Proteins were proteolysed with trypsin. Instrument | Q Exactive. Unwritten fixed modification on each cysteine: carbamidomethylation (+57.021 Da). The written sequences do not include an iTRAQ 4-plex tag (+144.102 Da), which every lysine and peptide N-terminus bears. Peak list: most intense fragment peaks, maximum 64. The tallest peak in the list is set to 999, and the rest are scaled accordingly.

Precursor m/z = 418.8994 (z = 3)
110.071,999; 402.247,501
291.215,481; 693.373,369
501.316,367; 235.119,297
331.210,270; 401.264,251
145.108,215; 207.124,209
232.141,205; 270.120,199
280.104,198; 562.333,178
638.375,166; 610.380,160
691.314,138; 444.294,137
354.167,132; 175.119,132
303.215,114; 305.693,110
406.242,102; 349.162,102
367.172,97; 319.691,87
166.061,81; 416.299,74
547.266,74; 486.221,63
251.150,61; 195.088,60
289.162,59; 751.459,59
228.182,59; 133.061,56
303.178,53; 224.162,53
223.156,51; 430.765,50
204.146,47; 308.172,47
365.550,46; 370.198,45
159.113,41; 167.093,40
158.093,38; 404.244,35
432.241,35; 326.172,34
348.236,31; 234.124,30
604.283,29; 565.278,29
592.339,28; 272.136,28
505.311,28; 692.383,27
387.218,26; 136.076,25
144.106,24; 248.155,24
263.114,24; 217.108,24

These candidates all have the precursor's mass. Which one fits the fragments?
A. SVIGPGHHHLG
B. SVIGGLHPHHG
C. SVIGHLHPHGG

C, sequence SVIGHLHPHGG.

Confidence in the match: confident, 99%
Peak identities: 110.071 (immonium H); 501.316 (b4+); 331.210 (b2+); 145.108 (whole tag); 232.141 (b1+); 270.120 (y3+); 638.375 (b5+); 610.380 (a5+); 444.294 (b3+); 303.215 (a2+); 349.162 (y4-H2O+); 367.172 (y4+); 319.691 (b5++); 416.299 (a3+); 751.459 (b6+); 133.061 (y2+); 204.146 (a1+); 308.172 (int IGH)